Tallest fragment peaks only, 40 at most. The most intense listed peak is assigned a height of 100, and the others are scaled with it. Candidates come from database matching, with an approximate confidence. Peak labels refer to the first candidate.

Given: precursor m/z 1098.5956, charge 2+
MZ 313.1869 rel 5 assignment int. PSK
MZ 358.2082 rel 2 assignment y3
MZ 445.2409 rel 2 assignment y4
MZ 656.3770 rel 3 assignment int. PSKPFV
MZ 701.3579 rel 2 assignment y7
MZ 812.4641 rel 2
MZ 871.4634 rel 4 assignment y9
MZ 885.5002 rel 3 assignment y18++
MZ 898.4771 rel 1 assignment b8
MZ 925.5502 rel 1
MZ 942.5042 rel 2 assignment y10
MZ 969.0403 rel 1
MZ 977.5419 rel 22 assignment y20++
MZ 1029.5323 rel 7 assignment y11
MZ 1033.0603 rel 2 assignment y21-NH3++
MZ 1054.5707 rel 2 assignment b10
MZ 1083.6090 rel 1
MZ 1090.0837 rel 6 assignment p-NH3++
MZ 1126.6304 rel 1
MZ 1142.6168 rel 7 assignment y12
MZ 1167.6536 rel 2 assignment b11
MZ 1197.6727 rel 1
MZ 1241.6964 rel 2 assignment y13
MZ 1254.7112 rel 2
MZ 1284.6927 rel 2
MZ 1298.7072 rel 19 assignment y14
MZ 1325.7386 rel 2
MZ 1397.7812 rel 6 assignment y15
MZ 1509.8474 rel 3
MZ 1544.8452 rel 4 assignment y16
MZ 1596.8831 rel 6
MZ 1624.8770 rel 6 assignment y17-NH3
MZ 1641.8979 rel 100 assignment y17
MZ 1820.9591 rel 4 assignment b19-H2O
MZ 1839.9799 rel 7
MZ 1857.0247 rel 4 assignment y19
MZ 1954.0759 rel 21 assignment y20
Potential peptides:
  (+57.02)-GQPSKPFVGVLSAGINAASPNK (likely, 70%)

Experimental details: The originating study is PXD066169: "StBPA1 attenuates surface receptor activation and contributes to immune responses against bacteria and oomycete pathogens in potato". organism=Solanum tuberosum. Sample conditions: material: recombinant protein (GST-StBPA) in vitro kinase reaction; treatment: MBP-StBAK1 kinase domain. Enzyme used for proteolysis: trypsin. The mass spectrometer was Q Exactive.